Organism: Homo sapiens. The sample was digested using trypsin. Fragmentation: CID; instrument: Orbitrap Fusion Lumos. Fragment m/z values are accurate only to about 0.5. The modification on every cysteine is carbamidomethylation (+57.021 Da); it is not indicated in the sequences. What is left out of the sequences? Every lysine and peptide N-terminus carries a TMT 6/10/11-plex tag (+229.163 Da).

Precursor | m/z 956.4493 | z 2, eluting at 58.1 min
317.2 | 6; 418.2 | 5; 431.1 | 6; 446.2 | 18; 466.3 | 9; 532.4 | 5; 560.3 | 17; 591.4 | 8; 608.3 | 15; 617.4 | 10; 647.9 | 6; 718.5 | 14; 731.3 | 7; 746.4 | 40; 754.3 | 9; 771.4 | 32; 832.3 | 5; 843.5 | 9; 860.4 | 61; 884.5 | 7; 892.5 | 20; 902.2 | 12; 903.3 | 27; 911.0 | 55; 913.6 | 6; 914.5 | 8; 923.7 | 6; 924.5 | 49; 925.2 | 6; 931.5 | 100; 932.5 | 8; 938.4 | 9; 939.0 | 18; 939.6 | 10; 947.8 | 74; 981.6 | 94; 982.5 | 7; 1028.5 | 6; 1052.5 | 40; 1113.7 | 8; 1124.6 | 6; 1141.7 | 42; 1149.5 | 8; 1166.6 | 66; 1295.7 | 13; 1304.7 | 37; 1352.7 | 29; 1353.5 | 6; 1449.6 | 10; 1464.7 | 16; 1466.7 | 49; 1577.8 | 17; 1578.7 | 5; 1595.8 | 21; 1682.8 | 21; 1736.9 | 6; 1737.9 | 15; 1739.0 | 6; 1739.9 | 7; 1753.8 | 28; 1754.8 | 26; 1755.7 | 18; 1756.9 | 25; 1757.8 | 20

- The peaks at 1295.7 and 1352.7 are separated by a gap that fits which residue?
  The distance between the peaks is 57.0, which fits the residue mass of glycine (G), 57.0.

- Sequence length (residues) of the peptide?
  It contains 14 residues.

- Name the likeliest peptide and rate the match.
  SENGENAPIYCICR
Confidence: confident

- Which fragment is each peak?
  418.2 a2, 431.1 y3-NH3, 446.2 b2, 532.4 a3, 560.3 b3, 591.4 y4-NH3, 608.3 y4, 617.4 b4, 718.5 a5, 746.4 b5, 754.3 y5-NH3, 771.4 y5, 832.3 a6, 843.5 b6-NH3, 860.4 b6, 884.5 y6, 913.6 b7-H2O, 914.5 b7-NH3, 931.5 b7, 932.5 b7 isotope, 947.8 p-H2O 2+, 981.6 y7, 982.5 y7 isotope, 1028.5 b8, 1052.5 y8, 1113.7 a9, 1124.6 b9-NH3, 1141.7 b9, 1149.5 y9-NH3, 1166.6 y9, 1295.7 y10, 1304.7 b10, 1352.7 y11, 1353.5 y11 isotope, 1449.6 y12-NH3, 1464.7 b11, 1466.7 y12, 1577.8 b12, 1595.8 y13, 1737.9 b13, 1739.0 b13 isotope

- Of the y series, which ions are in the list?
  y4, y5, y6, y7, y8, y9, y10, y11, y12 and y13.

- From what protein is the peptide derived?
  CXXC-type zinc finger protein 1 (CXXC1, Q9P0U4), residues 19 to 32.